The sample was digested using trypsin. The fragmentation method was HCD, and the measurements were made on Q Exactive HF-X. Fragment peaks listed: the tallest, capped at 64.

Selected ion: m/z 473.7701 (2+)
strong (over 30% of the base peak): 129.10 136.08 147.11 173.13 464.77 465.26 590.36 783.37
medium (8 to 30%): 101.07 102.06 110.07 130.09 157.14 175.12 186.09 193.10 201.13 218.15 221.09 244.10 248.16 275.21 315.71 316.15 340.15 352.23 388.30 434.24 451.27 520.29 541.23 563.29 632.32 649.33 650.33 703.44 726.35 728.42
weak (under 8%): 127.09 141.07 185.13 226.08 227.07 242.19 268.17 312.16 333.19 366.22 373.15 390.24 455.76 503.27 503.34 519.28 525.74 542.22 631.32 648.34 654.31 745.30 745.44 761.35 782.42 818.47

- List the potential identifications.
  QDLSDLKK (near certain, 99%)

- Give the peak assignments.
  {"y1": 147.11, "y2": 275.21, "y3": 388.30, "y5": 590.36, "y6^2": 352.23, "y7": 818.47, "b2": 244.10, "y1-H2O": 129.10, "y1-NH3": 130.09, "b2-H2O": 226.08, "b2-NH3": 227.07, "b3-NH3": 340.15, "b5-H2O": 541.23, "b6-H2O": 654.31, "b7-H2O": 782.42, "a1": 101.07, "precursor-H2O^2": 464.77, "precursor-NH3^2": 465.26, "internal DLS": 316.15}